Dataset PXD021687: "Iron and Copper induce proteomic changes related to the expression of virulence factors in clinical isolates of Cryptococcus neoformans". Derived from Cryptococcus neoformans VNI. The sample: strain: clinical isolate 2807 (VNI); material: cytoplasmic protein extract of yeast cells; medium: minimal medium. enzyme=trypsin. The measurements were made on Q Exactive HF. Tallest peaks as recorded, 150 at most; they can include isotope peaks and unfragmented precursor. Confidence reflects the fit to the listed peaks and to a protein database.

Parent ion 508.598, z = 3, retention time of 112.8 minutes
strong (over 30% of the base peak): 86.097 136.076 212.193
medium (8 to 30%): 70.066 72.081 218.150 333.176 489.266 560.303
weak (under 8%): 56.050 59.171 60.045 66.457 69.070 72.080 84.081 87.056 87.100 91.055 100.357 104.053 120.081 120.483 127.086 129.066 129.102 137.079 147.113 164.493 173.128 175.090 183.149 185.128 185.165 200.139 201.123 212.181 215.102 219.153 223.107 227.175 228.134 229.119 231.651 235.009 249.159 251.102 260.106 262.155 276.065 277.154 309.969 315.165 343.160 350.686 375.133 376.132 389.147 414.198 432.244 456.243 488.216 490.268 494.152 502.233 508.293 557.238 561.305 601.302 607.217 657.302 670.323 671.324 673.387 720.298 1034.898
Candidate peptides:
* VC[Carbamidomethyl]DLISYIAGVDAK	very strong, 99%
PTMs: carbamidomethylation on C2 | Formula: C67H110N16O22S | Calculated monoisotopic mass: 1522.7701 Da | Matched intensity: 75% | Bond coverage: 11 of 13 | Source protein: Glyceraldehyde-3-phosphate dehydrogenase (CNAG_06699, J9VRH1) | Location: 324-337 | Protein's organism: Cryptococcus neoformans | Precursor neutral mass: 1522.772 Da
Interpreted peaks:
m/z 60.045: immonium S
m/z 72.081: immonium V
m/z 84.081: immonium K-NH3
m/z 86.097: immonium L/I
m/z 87.100: immonium L/I+i
m/z 129.066: int. AG
m/z 129.102: y1-H2O
m/z 136.076: immonium Y
m/z 137.079: immonium Y+i
m/z 147.113: y1
m/z 185.128: int. IA
m/z 200.139: y2-H2O
m/z 201.123: y2-NH3
m/z 215.102: int. VD
m/z 218.150: y2
m/z 219.153: y2+i
m/z 223.107: int. SY-CO
m/z 227.175: int. LI
m/z 228.134: int. AGV
m/z 229.119: int. DL
m/z 249.159: int. YI-CO
m/z 251.102: int. SY
m/z 260.106: b2
m/z 276.065: int. C[Carbamidomethyl]D
m/z 277.154: int. YI
m/z 315.165: y3-H2O
m/z 333.176: y3
m/z 343.160: int. AGVD
m/z 375.133: b3
m/z 376.132: b3+i
m/z 389.147: int. C[Carbamidomethyl]DL
m/z 432.244: y4
m/z 488.216: b4
m/z 489.266: y5
m/z 490.268: y5+i
m/z 502.233: int. C[Carbamidomethyl]DLI
m/z 560.303: y6
m/z 561.305: y6+i
m/z 601.302: b5
m/z 670.323: b6-H2O
m/z 671.324: b6-H2O+i
m/z 673.387: y7